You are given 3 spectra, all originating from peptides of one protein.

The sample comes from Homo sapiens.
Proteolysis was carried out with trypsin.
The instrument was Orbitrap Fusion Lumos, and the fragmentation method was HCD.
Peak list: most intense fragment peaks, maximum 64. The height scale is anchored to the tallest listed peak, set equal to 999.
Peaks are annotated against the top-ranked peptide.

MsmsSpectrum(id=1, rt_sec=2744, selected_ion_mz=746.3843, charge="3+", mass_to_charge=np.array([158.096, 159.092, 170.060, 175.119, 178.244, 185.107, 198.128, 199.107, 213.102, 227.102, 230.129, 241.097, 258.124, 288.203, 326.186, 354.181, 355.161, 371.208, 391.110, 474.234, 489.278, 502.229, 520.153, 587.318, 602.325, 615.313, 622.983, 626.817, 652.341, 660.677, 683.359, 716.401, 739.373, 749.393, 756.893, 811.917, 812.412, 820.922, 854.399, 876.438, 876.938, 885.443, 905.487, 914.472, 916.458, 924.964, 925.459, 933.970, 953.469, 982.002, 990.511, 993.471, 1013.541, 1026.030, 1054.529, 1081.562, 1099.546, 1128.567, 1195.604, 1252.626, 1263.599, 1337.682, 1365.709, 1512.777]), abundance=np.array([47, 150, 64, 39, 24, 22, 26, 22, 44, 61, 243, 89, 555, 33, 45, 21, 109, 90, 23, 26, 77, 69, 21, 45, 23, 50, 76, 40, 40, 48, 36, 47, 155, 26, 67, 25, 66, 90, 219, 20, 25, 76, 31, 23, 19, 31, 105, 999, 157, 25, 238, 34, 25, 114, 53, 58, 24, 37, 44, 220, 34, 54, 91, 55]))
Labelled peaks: 175.119: y1+; 288.203: y2+; 489.278: y5+; 652.341: y6+; 739.373: y7+; 854.399: y8+; 953.469: y9+; 1081.562: y10+; 1195.604: y11+; 1252.626: y12+; 626.817: y12++; 1365.709: y13+; 683.359: y13++; 1512.777: y14+; 756.893: y14++; 820.922: y15++; 885.443: y16++; 933.970: y17++; 622.983: y17+++; 990.511: y18++; 660.677: y18+++; 1026.030: y19++; 258.124: b2+; 371.208: b3+; 811.917: y15-H2O++; 812.412: y15-NH3++; 876.438: y16-H2O++; 876.938: y16-NH3++; 924.964: y17-H2O++; 925.459: y17-NH3++; 982.002: y18-NH3++; 230.129: a2+; 199.107: int. PE-CO; 227.102: int. PE; 355.161: int. PEQ; 502.229: int. PEQF; 615.313: int. PEQFL; 159.092: immonium W
Interpretation: WALPEQFLGNKVDSYGGSLR (prob. 0.99)

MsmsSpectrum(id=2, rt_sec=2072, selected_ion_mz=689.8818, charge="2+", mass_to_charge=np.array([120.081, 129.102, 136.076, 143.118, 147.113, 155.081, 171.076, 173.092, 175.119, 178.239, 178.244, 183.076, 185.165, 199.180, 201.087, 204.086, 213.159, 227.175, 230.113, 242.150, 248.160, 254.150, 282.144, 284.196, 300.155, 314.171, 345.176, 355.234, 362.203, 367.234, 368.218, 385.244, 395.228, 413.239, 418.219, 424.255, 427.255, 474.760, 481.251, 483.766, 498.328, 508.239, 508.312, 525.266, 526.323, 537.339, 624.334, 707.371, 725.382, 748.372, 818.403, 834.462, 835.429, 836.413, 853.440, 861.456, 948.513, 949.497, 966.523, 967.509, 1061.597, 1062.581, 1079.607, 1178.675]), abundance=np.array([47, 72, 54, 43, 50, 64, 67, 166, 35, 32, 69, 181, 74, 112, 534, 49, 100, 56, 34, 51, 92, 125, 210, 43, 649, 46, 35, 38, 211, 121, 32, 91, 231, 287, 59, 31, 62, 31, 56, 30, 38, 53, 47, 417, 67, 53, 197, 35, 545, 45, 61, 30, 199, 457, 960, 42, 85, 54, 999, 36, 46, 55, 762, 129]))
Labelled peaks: 147.113: y1+; 248.160: y2+; 362.203: y3+; 525.266: y4+; 624.334: y5+; 725.382: y6+; 853.440: y7+; 966.523: y8+; 483.766: y8++; 1079.607: y9+; 1178.675: y10+; 201.087: b2+; 300.155: b3+; 413.239: b4+; 526.323: b5+; 129.102: y1-H2O+; 345.176: y3-NH3+; 508.239: y4-NH3+; 707.371: y6-H2O+; 835.429: y7-H2O+; 836.413: y7-NH3+; 418.219: y7-H2O++; 948.513: y8-H2O+; 949.497: y8-NH3+; 474.760: y8-H2O++; 1061.597: y9-H2O+; 1062.581: y9-NH3+; 183.076: b2-H2O+; 282.144: b3-H2O+; 395.228: b4-H2O+; 508.312: b5-H2O+; 173.092: a2+; 385.244: a4+; 498.328: a5+; 185.165: int. VL-CO; 199.180: int. LI-CO; 213.159: int. VL; 227.175: int. LI; 230.113: int. QT; 242.150: int. IQ; 284.196: int. AVL; 355.234: int. LIQ; 136.076: immonium Y
Interpretation: EAVLIQTVYNTK (prob. 0.99)

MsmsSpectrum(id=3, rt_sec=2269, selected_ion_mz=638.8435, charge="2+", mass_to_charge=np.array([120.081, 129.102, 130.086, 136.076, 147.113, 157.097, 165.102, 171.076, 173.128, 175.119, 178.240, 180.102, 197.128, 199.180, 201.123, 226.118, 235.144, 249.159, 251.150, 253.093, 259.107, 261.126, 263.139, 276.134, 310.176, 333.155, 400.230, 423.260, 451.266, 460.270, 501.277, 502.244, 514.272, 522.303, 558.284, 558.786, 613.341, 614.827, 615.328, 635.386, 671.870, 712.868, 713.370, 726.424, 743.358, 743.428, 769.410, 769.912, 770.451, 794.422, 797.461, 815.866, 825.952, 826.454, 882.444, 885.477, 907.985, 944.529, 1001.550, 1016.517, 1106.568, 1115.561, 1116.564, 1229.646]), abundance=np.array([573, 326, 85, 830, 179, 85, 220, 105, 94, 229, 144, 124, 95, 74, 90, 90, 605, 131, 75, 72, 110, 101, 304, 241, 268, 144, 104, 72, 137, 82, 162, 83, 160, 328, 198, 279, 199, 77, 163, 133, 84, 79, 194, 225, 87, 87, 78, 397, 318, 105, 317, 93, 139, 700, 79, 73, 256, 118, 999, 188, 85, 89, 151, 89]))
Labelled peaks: 175.119: y1+; 400.230: y3+; 514.272: y4+; 613.341: y5+; 726.424: y6+; 797.461: y7+; 944.529: y8+; 1001.550: y9+; 501.277: y9++; 276.134: b2+; 333.155: b3+; 259.107: b2-NH3+; 120.081: immonium F
Interpretation: FQGFALVNPQR (prob. 0.99)

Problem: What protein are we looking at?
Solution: Basement membrane-specific heparan sulfate proteoglycan core protein (HSPG2, P98160).